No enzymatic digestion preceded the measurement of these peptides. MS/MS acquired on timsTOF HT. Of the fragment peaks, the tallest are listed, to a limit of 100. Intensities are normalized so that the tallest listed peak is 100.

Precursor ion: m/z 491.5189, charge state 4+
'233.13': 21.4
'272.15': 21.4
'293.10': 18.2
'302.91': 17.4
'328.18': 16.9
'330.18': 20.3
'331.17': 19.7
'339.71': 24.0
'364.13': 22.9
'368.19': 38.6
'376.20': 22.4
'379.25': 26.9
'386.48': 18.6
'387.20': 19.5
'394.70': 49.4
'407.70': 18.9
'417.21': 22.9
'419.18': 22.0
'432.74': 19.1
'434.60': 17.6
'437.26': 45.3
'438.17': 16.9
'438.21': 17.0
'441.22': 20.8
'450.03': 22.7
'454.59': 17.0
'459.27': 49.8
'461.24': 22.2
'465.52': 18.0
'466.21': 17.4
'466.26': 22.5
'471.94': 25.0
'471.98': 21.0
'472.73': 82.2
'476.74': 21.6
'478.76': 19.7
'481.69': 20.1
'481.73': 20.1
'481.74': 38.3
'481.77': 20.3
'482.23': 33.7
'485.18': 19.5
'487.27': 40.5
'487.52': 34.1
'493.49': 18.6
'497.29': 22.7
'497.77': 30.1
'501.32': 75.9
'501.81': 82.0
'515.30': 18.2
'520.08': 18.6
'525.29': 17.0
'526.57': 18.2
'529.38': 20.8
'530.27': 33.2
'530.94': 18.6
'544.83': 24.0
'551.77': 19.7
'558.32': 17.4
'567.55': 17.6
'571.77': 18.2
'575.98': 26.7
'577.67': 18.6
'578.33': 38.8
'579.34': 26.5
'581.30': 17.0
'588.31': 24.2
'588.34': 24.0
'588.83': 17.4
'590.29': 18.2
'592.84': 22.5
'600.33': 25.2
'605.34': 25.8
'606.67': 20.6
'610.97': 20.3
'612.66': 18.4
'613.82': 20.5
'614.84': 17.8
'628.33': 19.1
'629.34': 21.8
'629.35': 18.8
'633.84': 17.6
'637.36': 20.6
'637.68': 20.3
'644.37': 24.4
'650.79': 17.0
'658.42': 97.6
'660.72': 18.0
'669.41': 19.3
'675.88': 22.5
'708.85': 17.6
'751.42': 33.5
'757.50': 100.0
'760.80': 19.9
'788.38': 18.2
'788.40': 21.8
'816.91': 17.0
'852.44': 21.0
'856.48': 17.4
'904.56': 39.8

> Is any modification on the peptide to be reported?
The answer is no.

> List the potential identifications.
SSRKEAESSPFVERLLK - near certain

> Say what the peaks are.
{"757.50": "y6", "658.42": "y5", "472.73": "b9-H2O^2", "501.32": "y8^2", "459.27": "b4", "394.70": "b7^2", "487.27": "precursor-NH3^4", "904.56": "y7", "487.52": "precursor-NH3^4+i", "379.25": "y6^2", "579.34": "y10-H2O^2", "588.31": "b5", "544.83": "y9^2", "588.34": "y10^2", "629.34": "internal PFVER", "852.44": "b15^2", "529.38": "y4", "330.18": "b6^2", "481.73": "b9^2", "331.17": "b3", "530.94": "b14^3", "788.38": "b7", "708.85": "b13-H2O^2", "438.21": "b8^2"}

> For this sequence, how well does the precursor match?
The expected m/z is 491.5206, making the error -3.5 ppm.

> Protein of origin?
Endoplasmin (Hsp90b1, P08113), residues 544 to 560.